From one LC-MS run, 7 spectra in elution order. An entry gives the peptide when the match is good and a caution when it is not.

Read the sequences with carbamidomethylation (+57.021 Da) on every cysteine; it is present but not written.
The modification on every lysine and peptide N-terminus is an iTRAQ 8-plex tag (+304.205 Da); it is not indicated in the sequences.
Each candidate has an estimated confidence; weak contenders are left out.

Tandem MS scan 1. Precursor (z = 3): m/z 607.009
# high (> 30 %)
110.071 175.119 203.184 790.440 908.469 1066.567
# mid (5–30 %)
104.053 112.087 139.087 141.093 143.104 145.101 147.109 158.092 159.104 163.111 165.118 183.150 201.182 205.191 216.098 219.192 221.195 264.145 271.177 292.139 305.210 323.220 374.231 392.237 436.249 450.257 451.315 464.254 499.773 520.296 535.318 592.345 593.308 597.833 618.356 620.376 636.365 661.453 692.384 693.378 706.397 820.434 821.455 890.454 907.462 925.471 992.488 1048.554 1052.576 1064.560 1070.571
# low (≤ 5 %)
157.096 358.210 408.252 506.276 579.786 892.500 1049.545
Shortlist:
1) MVTPGHACPIK, 99%
Modifications: only the fixed ones
Formula: C66[13C]14H135N21[15N]2O20S2
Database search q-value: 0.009
Protein's organism: Capra hircus
Ion assignments:
y1	451.315
y3	661.453
y10²⁺	692.384
b1	436.249
b2	535.318
b3	636.365
b5	790.440
b6²⁺	464.254
b7²⁺	499.773
b8²⁺	579.786
b3-H2O	618.356
a1	408.252
PGH internal	292.139
imm(M)	104.053
imm(H)	110.071
intact tag	305.210

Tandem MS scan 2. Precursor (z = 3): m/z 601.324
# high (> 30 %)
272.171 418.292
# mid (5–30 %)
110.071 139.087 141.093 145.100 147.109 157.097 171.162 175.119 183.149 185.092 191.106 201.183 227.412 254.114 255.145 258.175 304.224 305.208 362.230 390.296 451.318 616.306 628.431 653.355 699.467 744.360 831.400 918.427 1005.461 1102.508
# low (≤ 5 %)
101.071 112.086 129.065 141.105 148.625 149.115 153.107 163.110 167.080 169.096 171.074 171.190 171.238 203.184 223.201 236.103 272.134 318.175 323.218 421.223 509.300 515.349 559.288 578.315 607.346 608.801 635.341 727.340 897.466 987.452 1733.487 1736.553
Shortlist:
1) LPIAPSSSQGGTEPR selected as M+1, 90%
Modifications: only the fixed ones
Formula: C70[13C]7H129N22[15N]O26
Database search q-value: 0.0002
Protein's organism: Capra hircus
Ion assignments:
y1	175.119
y2	272.171
y5	559.288
y6	616.306
y7	744.360
y8	831.400
y9	918.427
y10	1005.461
y11	1102.508
b1	418.292
b2	515.349
b3	628.431
b4	699.467
y2-NH3	255.145
y7-NH3	727.340
y10-H2O	987.452
a1	390.296
PS-CO internal	157.097
PS-H2O internal	167.080
AP internal	169.096
PS internal	185.092
imm(Q)	101.071
imm(R-NH3)	112.086

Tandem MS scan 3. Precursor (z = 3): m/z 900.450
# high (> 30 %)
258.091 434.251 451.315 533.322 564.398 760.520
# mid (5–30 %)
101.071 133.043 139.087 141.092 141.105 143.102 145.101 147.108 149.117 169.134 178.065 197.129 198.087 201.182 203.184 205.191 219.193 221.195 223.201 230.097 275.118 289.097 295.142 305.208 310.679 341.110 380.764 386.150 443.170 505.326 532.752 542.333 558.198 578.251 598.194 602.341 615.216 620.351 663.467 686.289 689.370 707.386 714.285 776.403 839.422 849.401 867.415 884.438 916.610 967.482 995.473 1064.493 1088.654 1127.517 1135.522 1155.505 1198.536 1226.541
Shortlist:
1) EVSSCQCAPCQGN[Deamidated]GVPVLK, 95%
Modifications: deamidation on N13
Formula: C98[13C]14H187N31[15N]2O37S3
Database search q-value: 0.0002
Ion assignments:
y1	451.315
y2	564.398
y3	663.467
y4	760.520
y4²⁺	380.764
y6	916.610
y8	1088.654
b1	434.251
b2	533.322
b3	620.351
b4	707.386
b5	867.415
b6	995.473
b7	1155.505
b8	1226.541
b3-H2O	602.341
b4-H2O	689.370
b5-H2O	849.401
a2	505.326
a5	839.422
a6	967.482
VP-CO internal	169.134
VP internal	197.129
PC-CO internal	230.097
PC internal	258.091
CQ internal	289.097
PCQ internal	386.150
PCQG internal	443.170
PCQGN[Deamidated] internal	558.198
PCQGN[Deamidated]G internal	615.216
imm(Q)	101.071
imm(C(cam))	133.043
intact tag	305.208

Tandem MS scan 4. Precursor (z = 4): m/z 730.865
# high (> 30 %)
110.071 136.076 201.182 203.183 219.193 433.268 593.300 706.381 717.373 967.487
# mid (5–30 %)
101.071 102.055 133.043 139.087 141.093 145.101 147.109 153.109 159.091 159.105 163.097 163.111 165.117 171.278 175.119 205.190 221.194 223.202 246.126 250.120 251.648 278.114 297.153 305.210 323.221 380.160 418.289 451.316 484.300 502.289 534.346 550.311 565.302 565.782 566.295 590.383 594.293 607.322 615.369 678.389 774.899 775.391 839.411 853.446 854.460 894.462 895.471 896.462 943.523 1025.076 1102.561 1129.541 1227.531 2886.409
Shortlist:
1) QCIFNYLEN[Deamidated]GYNPHREEK, 90%
Modifications: deamidation on N9
Formula: C115[13C]14H194N34[15N]2O39S
Protein's organism: Capra hircus
Ion assignments:
y1	451.316
y6²⁺	550.311
y7²⁺	607.322
y9²⁺	717.373
y10²⁺	774.899
y11²⁺	839.411
b1	433.268
b2	593.300
b3	706.381
b4	853.446
b5	967.487
a2	565.302
a3	678.389
NY-CO internal	250.120
NY internal	278.114
imm(Q)	101.071
imm(E)	102.055
imm(H)	110.071
imm(C(cam))	133.043
imm(Y)	136.076
intact tag	305.210

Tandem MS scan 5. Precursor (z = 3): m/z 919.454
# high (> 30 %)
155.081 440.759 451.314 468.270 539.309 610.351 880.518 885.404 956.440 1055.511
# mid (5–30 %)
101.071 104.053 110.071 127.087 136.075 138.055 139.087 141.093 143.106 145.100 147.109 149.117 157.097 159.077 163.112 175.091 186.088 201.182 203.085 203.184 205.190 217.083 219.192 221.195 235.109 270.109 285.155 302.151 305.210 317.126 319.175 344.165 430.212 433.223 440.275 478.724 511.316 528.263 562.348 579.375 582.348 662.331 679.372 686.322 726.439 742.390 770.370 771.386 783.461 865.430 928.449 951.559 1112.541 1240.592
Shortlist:
1) YAACN[Deamidated]AVGQMATDFAPGFQK, 99%
Modifications: deamidation on N5
Formula: C108[13C]14H186N30[15N]2O36S2
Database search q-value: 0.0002
Ion assignments:
y1	451.314
y2	579.375
y3	726.439
y4	783.461
y5	880.518
y5²⁺	440.759
y6	951.559
b1	468.270
b2	539.309
b3	610.351
b4	770.370
b5	885.404
b6	956.440
b7	1055.511
b8	1112.541
b9	1240.592
y2-NH3	562.348
a1	440.275
a2	511.316
a3	582.348
a6	928.449
PG-CO internal	127.087
PG internal	155.081
VG internal	157.097
MA-CO internal	175.091
GQ internal	186.088
MA internal	203.085
TD internal	217.083
VGQ internal	285.155
GQM internal	317.126
imm(Q)	101.071
imm(M)	104.053
imm(Y)	136.075
intact tag	305.210

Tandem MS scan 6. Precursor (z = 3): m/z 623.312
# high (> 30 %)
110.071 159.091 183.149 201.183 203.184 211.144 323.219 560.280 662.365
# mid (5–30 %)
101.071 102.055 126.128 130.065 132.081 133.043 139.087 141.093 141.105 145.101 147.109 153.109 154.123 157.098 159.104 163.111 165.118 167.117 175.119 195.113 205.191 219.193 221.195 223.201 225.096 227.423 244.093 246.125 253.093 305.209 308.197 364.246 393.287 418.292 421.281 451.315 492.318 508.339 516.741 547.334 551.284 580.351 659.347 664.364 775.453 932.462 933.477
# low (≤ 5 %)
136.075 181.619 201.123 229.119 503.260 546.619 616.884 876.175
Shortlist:
1) LEDLCSWVGQAER selected as M+1, 99%
Modifications: only the fixed ones
Formula: C73[13C]7H127N22[15N]O26S
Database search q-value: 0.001
Ion assignments:
y1	175.119
y4	503.260
y5	560.280
y6	659.347
y8	932.462
b1	418.292
b2	547.334
b3	662.365
b4	775.453
imm(Q)	101.071
imm(E)	102.055
imm(C(cam))	133.043
imm(W)	159.091

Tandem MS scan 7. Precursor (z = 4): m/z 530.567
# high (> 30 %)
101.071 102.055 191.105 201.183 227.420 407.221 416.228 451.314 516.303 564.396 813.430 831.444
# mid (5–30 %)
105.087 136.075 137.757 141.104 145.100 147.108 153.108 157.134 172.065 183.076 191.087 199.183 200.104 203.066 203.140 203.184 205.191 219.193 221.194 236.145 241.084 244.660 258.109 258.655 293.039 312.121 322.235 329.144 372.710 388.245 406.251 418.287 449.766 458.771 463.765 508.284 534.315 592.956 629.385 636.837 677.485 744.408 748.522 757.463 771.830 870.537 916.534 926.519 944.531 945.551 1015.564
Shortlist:
1) T[Dehydrated]QLDSLAQEVALLK, 70%
2) TQLD[Dehydrated]SLAQEVALLK, 10%
Same sequence; the site is what is uncertain.
Ion assignments (best match):
y1	451.314
y2	564.396
y3	677.485
y4	748.522
b1	388.245
b2	516.303
b3	629.385
b4	744.408
b5	831.444
b6	944.531
b7	1015.564
b5-H2O	813.430
b6-H2O	926.519
a6	916.534
AQE internal	329.144
imm(Q)	101.071
imm(E)	102.055

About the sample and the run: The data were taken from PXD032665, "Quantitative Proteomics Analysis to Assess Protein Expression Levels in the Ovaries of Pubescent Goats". The sample analysed here came from Capra hircus. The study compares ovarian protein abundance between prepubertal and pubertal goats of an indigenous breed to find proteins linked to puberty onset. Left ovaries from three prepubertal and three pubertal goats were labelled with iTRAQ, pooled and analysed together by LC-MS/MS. Conditions of this sample: strain: Anhui white goat; material: ovary; itraq mix: prepubertal and pubertal ovaries. The digest was prepared with trypsin. Spectra were acquired on Q Exactive HF.